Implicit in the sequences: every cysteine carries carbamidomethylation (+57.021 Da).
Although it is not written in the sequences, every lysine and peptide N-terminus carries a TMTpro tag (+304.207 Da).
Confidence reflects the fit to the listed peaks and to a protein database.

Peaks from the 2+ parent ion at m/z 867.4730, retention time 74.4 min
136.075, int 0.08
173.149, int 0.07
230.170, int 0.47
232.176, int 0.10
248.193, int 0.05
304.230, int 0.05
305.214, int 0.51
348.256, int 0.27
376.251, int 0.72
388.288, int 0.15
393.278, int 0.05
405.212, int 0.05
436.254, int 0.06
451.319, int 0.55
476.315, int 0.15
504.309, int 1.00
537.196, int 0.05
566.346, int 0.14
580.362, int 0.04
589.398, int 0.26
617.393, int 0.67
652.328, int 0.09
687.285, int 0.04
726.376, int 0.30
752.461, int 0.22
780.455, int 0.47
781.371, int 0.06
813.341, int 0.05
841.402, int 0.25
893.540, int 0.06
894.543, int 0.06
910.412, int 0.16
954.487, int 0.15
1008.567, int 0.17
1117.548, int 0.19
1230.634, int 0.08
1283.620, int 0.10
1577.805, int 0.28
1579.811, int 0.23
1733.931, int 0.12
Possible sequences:
* AQLYIDCDK [0.99]
Modified residues: only the fixed ones
Formula: C64[13C]14H126N14[15N]4O23S
Precursor error: -0.0 ppm
Protein match: Thrombospondin-1 (Thbs1, P35441)
Position in protein: 165-173
Protein's organism: Mus musculus
Precursor neutral mass: 1732.931 Da
Matched peaks: 504.309 [b2]; 376.251 [b1]; 617.393 [b3]; 451.319 [y1]; 305.214 [whole tag]; 780.455 [b4]; 726.376 [y3]; 348.256 [a1]; 589.398 [a3]; 841.402 [y4]; 752.461 [a4]; 1117.548 [y6]; 1008.567 [b6]; 476.315 [a2]; 954.487 [y5]; 566.346 [y2]; 1733.931 [prec]; 1283.620 [b8]; 136.075 [imm Y]; 1230.634 [y7]; 894.543 [b5+i]; 893.540 [b5]; 405.212 [internal QLY]

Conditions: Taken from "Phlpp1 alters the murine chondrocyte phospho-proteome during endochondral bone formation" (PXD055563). Origin (species): Mus musculus. The sample: material: chondrocytes; extract: total protein (unenriched); fraction: 05. enzyme=trypsin. Instrument | Orbitrap Fusion Lumos.